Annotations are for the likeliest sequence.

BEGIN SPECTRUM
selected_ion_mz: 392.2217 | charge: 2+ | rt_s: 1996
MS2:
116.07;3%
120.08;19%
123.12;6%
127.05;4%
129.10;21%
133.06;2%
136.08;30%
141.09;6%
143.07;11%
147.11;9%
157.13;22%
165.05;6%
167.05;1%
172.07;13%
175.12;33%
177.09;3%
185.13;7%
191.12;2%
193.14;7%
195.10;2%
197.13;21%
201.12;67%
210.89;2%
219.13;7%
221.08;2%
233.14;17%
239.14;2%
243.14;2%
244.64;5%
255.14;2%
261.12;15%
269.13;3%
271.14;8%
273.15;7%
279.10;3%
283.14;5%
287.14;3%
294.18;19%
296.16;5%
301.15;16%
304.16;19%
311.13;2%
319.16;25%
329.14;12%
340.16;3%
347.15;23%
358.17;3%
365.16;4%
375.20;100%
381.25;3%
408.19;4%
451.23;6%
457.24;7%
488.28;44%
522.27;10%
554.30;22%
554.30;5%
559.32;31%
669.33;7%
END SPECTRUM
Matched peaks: 175.12 (y1) | 304.16 (y2) | 375.20 (y3) | 488.28 (y4) | 244.64 (y4 2+) | 559.32 (y5) | 296.16 (b3) | 287.14 (y2-NH3) | 358.17 (y3-NH3) | 197.13 (a2)
Sequence: [Gln->pyro-Glu]-QLALAER (confident)
Modified residues: cyclisation to pyroglutamate on the N-terminus
Molecular formula: C34H58N10O11
Precursor mass error: +0.2 ppm
Share of listed intensity explained: 35%
Order not fixed by the main ion series: Q1-L2

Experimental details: The protein sample was treated with trypsin for digestion.